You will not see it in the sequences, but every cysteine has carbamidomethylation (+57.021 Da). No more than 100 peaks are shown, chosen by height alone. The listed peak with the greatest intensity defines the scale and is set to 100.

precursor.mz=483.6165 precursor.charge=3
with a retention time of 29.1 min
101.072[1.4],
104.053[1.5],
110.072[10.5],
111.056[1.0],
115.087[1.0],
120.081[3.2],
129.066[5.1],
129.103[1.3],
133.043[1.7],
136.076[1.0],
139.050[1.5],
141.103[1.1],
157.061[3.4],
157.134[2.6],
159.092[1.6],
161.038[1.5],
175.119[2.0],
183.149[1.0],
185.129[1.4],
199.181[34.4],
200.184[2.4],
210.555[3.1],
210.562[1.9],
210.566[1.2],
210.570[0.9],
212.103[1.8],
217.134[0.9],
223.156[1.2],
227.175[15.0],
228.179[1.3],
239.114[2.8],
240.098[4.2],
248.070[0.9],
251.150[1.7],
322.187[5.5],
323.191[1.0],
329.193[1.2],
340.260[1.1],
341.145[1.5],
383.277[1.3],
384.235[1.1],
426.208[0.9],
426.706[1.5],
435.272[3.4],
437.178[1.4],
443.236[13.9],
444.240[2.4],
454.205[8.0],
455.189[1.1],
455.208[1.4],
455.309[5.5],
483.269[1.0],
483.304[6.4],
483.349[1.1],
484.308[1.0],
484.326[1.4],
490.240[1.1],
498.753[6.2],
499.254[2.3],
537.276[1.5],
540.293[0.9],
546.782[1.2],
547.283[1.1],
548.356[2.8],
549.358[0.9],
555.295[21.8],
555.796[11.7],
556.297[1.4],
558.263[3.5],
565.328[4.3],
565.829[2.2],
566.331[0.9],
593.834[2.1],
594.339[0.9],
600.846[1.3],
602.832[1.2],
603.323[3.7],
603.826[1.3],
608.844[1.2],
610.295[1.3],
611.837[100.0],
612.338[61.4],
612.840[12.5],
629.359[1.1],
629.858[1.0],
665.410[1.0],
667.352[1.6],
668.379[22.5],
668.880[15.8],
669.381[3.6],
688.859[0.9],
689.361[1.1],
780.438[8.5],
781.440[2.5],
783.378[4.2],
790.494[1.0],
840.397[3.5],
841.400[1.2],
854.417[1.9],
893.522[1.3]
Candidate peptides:
1. LLLLRGPQDGGPGR	99%
Elemental formula: C63H109N21O18 | Mass error: +1.2 ppm | Organism: Homo sapiens | Precursor neutral mass: 1447.828 Da
Peak labels:
m/z 101.07: imm Q
m/z 175.12: y1
m/z 199.18: a2
m/z 200.18: a2+i
m/z 212.10: GGP internal
m/z 227.18: b2
m/z 228.18: b2+i
m/z 329.19: y3
m/z 340.26: b3
m/z 341.15: PQD internal
m/z 383.28: LLR internal
m/z 426.21: y5-17
m/z 443.24: y5
m/z 444.24: y5+i
m/z 455.19: PQDGG internal
m/z 490.24: y10-17(2+)
m/z 498.75: y10(2+)
m/z 499.25: y10(2+)+i
m/z 546.78: y11-17(2+)
m/z 547.28: y11-17(2+)+i
m/z 555.30: y11(2+)
m/z 555.80: y11(2+)+i
m/z 556.30: y11(2+)+2i
m/z 558.26: y6
m/z 600.85: b12-17(2+)
m/z 602.83: y12-18(2+)
m/z 603.32: y12-17(2+)
m/z 603.83: y12-17(2+)+i
m/z 611.84: y12(2+)
m/z 612.34: y12(2+)+i
m/z 612.84: y12(2+)+2i
m/z 668.38: y13(2+)
m/z 668.88: y13(2+)+i
m/z 669.38: y13(2+)+2i
m/z 783.38: y8
m/z 840.40: y9
m/z 841.40: y9+i

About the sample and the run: Taxonomy: Homo sapiens. The sample: strain: U2OS; material: cells; method: Q Exactive HF; fraction: F6. The digest was prepared with trypsin. Fragmented by HCD.